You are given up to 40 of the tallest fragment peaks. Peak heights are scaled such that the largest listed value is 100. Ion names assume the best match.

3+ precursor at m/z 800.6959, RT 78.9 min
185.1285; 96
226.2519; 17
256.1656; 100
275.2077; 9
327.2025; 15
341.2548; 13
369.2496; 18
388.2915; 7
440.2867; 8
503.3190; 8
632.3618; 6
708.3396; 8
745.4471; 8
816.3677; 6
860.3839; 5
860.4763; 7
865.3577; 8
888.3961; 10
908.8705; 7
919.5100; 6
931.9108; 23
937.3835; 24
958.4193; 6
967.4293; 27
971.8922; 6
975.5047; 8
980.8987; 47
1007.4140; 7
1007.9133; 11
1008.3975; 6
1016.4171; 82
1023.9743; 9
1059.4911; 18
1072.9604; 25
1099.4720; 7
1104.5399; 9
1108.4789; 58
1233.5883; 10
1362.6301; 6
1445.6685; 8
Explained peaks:
256.1656  b3
185.1285  b2
1016.4171  y18++
1108.4789  y20++
980.8987  y17++
967.4293  y18-H3PO4++
1072.9604  y19++
937.3835  y16++
931.9108  y17-H3PO4++
1059.4911  y20-H3PO4++
369.2496  b4
341.2548  a4
1007.9133  y18-NH3++
1233.5883  y10
888.3961  y16-H3PO4++
1104.5399  y9
275.2077  y2
1023.9743  y19-H3PO4++
440.2867  b5
865.3577  y14++
503.3190  y4
745.4471  y6
975.5047  y8
1445.6685  y12-H3PO4
908.8705  y15++
388.2915  y3
1007.4140  y18-H2O++
860.4763  y7
1099.4720  y20-H2O++
816.3677  y14-H3PO4++
1362.6301  y11
632.3618  y5
971.8922  y17-H2O++
Candidate sequences: {"AIAIASGSGET(ph)EEEDDLEDLKK": "probable"}
Modifications: phosphorylation on T11
Matched intensity: 92%
Backbone bonds with an ion: 17 of 21
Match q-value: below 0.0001
Observed mass: 2399.066 Da
Order not fixed by the main ion series: A1-I2, G9-T11

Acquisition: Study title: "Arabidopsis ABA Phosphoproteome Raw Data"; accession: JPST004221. The sample was prepared from Arabidopsis thaliana. Recorded for this sample: strain: Col-0; genotype: wild type; material: root; treatment: abscisic acid (ABA); dose: 50 µM; time: 0 min; extract: phosphopeptide enrichment (HAMMOC). Digested with trypsin. Fragment spectra were generated by HCD and measured on Q Exactive.